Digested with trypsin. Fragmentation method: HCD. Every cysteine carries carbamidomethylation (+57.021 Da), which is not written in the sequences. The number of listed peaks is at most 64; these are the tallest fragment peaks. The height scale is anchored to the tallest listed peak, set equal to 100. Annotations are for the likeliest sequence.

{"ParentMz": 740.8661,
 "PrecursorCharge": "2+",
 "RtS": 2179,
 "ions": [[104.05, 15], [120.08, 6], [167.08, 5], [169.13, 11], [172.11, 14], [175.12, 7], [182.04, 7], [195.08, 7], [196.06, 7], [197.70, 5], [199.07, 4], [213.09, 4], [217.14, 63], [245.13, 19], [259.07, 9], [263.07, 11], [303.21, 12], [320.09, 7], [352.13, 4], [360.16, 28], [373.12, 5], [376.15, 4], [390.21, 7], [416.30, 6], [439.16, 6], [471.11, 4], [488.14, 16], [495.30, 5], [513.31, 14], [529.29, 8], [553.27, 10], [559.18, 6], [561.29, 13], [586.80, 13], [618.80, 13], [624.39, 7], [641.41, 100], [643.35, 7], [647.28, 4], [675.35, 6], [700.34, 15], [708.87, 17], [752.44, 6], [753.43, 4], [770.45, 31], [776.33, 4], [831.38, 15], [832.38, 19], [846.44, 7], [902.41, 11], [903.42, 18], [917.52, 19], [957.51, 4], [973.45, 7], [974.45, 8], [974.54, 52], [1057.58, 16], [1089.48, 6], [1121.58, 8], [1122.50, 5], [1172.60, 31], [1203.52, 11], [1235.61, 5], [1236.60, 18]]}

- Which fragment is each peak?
  y(2) at 303.21; y(3) at 416.30; y(5) at 641.41; y(6) at 770.45; y(7) at 917.52; y(8) at 974.54; y(9) at 1121.58; y(9)++ at 561.29; y(10) at 1236.60; y(10)++ at 618.80; y(11)++ at 675.35; b(2) at 245.13; b(3) at 360.16; y(5)-NH3 at 624.39; y(6)-H2O at 752.44; y(6)-NH3 at 753.43; y(8)-NH3 at 957.51; y(9)-CH4SO at 1057.58; y(9)-CH4SO++ at 529.29; y(10)-CH4SO at 1172.60; y(10)-CH4SO++ at 586.80; y(11)-CH4SO++ at 643.35; b(6)-CH4SO at 647.28; b(7)-CH4SO at 776.33; a(2) at 217.14; parent-CH4SO++ at 708.87; int DM[Oxidation] at 263.07; int DM[Oxidation]G at 320.09; int M[Oxidation]GF at 352.13; int LDM[Oxidation] at 376.15; int PQIR at 495.30; M immonium at 104.05; F immonium at 120.08

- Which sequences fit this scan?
  MLDM[Oxidation]GFEPQIRK
Confidence in the match: 0.99

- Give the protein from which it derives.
  Probable ATP-dependent RNA helicase DDX5 (DDX5, P17844), residues 253 to 264; it is shared, with other genes numbering 1.

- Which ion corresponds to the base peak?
  m/z 641.41, ion y(5), the last 5 residues (PQIRK), charge 1+.

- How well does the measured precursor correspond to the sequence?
  Against the calculated m/z of 740.8680, the error is -2.5 ppm.